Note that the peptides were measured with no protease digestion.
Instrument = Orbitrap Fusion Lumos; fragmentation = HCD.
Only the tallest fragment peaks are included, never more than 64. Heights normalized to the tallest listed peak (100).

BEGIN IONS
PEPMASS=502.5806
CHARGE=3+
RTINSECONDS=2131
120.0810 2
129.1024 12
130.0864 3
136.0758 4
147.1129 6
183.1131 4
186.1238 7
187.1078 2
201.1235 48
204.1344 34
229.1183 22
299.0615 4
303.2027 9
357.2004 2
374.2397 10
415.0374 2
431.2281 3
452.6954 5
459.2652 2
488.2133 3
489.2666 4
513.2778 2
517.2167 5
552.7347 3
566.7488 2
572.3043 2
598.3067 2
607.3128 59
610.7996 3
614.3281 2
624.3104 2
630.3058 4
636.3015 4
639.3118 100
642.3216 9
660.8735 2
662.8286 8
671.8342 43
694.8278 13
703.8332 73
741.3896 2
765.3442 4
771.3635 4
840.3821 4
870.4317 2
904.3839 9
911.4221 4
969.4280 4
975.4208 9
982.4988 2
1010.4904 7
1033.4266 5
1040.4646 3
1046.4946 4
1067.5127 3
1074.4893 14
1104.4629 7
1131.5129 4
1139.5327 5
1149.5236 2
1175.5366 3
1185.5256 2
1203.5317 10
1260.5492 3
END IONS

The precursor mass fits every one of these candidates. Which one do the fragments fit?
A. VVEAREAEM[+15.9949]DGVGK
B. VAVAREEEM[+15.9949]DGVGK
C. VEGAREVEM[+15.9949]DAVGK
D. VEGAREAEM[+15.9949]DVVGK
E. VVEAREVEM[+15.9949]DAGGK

Option C: VEGAREVEM[+15.9949]DAVGK.

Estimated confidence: 0.99
Ions assigned:
- 147.11: y1 +K
- 204.13: y2 +G
- 303.20: y3 +V
- 374.24: y4 +A
- 489.27: y5 +D
- 636.30: y6 +M[+15.9949]
- 765.34: y7 +E
- 610.80: y11++
- 639.31: y12++ +G
- 703.83: y13++ +E
- 229.12: b2 +VE
- 513.28: b5 +GAR
- 642.32: b6 +E
- 741.39: b7 +V
- 870.43: b8 +E
- 566.75: b10++ +M[+15.9949]D
- 1203.53: b11 +A
- 129.10: y1-H2O
- 130.09: y1-NH3
- 186.12: y2-H2O
- 187.11: y2-NH3
- 572.30: y6-CH4SO
- 607.31: y12-CH4SO++
- 630.31: y12-H2O++
- 671.83: y13-CH4SO++
- 694.83: y13-H2O++
- 624.31: b6-H2O
- 1139.53: b11-CH4SO
- 1185.53: b11-H2O
- 201.12: a2
- 614.33: a6
- 1175.54: a11